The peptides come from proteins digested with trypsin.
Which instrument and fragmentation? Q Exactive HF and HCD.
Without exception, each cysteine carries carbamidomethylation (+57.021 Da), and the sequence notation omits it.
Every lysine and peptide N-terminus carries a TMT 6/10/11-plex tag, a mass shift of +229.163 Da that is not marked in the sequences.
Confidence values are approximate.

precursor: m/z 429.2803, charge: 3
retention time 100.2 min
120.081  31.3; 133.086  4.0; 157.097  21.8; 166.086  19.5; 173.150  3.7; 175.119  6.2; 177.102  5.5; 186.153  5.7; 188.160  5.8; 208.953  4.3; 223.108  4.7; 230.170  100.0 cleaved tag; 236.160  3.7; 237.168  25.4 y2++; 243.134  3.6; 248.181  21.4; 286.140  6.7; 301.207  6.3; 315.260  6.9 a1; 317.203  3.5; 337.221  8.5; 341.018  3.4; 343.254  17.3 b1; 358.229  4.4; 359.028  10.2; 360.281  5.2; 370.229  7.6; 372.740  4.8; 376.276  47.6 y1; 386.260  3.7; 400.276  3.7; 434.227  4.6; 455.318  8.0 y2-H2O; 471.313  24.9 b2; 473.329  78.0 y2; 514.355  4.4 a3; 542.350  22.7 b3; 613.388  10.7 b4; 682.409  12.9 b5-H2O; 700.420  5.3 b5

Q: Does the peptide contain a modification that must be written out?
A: No modifications to list.

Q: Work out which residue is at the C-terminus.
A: Lysine [K].

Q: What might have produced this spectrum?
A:
1. IQAASLPK [99%]

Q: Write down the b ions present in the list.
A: b1, b2, b3, b4 and b5.

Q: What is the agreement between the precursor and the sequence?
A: Using the theoretical m/z of 429.2796, one obtains an error of +1.5 ppm.

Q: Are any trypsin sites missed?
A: None.